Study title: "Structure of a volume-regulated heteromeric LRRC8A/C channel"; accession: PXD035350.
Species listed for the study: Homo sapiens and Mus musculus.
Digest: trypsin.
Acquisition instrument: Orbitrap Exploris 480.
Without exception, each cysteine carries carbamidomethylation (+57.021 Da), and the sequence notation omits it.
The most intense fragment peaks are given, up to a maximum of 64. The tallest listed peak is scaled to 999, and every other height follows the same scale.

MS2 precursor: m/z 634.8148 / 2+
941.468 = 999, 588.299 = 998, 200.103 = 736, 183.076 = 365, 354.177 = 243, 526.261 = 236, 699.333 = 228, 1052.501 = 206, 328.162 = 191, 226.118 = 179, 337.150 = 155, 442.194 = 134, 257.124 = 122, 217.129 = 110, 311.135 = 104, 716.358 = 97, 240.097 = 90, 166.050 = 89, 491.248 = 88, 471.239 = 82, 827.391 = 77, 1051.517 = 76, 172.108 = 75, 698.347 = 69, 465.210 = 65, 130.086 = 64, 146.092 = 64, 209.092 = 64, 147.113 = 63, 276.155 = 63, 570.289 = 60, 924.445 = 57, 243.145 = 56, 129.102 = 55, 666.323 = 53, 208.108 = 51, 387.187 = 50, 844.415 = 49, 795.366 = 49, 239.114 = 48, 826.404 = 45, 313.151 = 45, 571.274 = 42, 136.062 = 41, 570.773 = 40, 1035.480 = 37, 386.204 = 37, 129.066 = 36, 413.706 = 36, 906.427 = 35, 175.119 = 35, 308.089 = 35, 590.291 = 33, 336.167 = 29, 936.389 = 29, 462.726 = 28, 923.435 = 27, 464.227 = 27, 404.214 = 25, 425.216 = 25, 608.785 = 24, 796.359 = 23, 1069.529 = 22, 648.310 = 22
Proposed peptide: AQQPQQPSQEK 99%
Formula: C52H85N17O20; Calculated monoisotopic mass: 1267.6157 Da; Error: -0.5 ppm; Backbone bonds with an ion: 9 of 10; Source protein: Conserved oligomeric Golgi complex subunit 1 (COG1, Q8WTW3); Species: Homo sapiens; Precursor neutral mass: 1267.615 Da
Fragment ions: {"147.113": "y1", "276.155": "y2", "404.214": "y3", "491.248": "y4", "588.299": "y5", "716.358": "y6", "844.415": "y7", "941.468": "y8", "471.239": "y8++", "1069.529": "y9", "200.103": "b2", "328.162": "b3", "425.216": "b4", "129.102": "y1-H2O", "130.086": "y1-NH3", "386.204": "y3-H2O", "387.187": "y3-NH3", "570.289": "y5-H2O", "571.274": "y5-NH3", "698.347": "y6-H2O", "699.333": "y6-NH3", "826.404": "y7-H2O", "827.391": "y7-NH3", "413.706": "y7-H2O++", "924.445": "y8-NH3", "462.726": "y8-NH3++", "1051.517": "y9-H2O", "1052.501": "y9-NH3", "526.261": "y9-H2O++", "590.291": "y10-H2O++", "183.076": "b2-NH3", "311.135": "b3-NH3", "172.108": "a2", "226.118": "internal QP", "257.124": "internal QQ", "313.151": "internal QPS", "354.177": "internal QQP", "442.194": "internal PSQE", "666.323": "internal PQQPSQ"}